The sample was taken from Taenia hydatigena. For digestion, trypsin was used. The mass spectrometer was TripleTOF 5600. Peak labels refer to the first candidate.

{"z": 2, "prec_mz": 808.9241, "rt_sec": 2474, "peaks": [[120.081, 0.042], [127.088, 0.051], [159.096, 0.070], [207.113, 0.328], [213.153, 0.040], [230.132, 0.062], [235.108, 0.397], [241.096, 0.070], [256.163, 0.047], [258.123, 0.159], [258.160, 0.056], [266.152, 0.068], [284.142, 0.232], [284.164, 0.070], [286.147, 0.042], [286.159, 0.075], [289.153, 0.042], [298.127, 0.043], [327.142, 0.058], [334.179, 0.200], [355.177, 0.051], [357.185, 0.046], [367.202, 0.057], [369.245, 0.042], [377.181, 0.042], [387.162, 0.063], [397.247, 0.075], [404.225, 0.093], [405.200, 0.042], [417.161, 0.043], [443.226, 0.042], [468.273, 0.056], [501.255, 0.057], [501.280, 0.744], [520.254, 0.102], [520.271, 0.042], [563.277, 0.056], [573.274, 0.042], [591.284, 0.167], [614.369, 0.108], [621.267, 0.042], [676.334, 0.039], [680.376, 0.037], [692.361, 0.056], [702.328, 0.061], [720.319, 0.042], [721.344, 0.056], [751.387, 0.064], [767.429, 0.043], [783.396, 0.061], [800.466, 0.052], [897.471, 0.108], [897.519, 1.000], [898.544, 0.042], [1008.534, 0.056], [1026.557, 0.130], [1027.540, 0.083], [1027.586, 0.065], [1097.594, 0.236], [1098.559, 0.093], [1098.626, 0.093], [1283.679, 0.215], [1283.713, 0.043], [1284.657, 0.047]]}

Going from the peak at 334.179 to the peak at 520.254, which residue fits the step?
Taking the difference yields 186.075, in agreement with tryptophan (W), residue mass 186.079.

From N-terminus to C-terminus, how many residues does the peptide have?
It has 14 residues.

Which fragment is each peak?
y3 +WAK 404.225; y4 +P 501.280; y5 +L 614.369; y7 +SV 800.466; y8 +P 897.519; y9 +E 1026.557; y10 +A 1097.594; y11 +W 1283.679; b2 +SF 235.108; b3 +V 334.179; b4 +W 520.254; b5 +A 591.284; y9-18 1008.534; b5-18 573.274; b6-18 702.328; b10-18 1098.559; a2 207.113; WA internal 258.123; PWA internal 355.177; PSVL internal 397.247; PSVLPW internal 680.376; immonium F 120.081

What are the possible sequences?
SFVWAEPSVLPWAK 99%

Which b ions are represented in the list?
b2, b3, b4 and b5.

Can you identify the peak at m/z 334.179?
The peak at m/z 334.179 is assigned to b3, which represents the first 3 residues (SFV), charge 1+.

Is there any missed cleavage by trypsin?
Zero missed sites.